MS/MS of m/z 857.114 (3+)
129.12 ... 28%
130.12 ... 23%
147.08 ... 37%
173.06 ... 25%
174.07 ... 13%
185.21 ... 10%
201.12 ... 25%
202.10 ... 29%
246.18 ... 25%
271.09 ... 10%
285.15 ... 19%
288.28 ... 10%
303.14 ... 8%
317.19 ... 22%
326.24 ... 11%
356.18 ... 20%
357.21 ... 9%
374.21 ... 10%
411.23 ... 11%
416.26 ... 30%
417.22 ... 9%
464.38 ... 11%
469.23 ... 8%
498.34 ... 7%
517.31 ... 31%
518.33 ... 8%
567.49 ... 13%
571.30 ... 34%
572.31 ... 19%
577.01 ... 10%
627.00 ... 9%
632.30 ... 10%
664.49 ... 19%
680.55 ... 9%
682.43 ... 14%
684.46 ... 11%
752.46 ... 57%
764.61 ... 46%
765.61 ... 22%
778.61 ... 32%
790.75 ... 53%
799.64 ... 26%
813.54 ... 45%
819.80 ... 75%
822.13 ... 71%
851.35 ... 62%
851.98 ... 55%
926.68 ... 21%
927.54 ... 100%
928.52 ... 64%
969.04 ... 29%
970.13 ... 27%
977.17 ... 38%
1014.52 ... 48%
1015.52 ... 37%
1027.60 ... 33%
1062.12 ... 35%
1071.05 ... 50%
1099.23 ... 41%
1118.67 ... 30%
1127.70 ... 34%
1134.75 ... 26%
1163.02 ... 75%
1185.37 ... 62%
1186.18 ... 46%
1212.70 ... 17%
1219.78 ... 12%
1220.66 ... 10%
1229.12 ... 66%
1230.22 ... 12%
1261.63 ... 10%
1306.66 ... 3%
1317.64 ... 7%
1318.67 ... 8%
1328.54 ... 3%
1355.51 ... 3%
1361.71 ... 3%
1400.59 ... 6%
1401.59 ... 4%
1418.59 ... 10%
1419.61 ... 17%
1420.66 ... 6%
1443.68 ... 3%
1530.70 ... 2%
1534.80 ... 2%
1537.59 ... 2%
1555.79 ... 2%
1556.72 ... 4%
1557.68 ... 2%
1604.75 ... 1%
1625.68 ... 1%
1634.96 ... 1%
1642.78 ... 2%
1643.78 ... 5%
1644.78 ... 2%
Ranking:
  ISN(+0.98)GEGVERVFQTHSPVVDSIAVK - probable, 95%
Modified residues: deamidation on N3
Formula: C112H181N31O38
Intensity explained: 54%
Bonds covered: 14 of 23
Measured neutral mass: 2568.320 Da
Explained peaks: {"y1-H2O": 129.12, "y1": 147.08, "a2": 173.06, "b2": 201.12, "y2": 246.18, "y3": 317.19, "b4-NH3": 356.18, "y9²⁺": 464.38, "y5": 517.31, "y5 isotope": 518.33, "y12²⁺": 627.00, "y6": 632.30, "y14²⁺": 764.61, "b14²⁺": 778.61, "y22³⁺": 790.75, "y23³⁺": 819.80, "b15²⁺": 822.13, "precursor-H2O³⁺": 851.35, "y9": 927.54, "y9 isotope": 928.52, "y10": 1014.52, "y10 isotope": 1015.52, "y20²⁺": 1099.23, "y21²⁺": 1127.70, "b22²⁺": 1163.02, "y22²⁺": 1185.37, "y23-H2O²⁺": 1219.78, "y23²⁺": 1229.12, "b12": 1317.64, "b13-H2O": 1400.59, "b13-H2O isotope": 1401.59, "b13": 1418.59, "b14": 1555.79, "b15": 1642.78}

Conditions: Digested with trypsin. Spectra were recorded on Orbitrap Fusion using HCD fragmentation. Fragment tolerance: 0.5 m/z.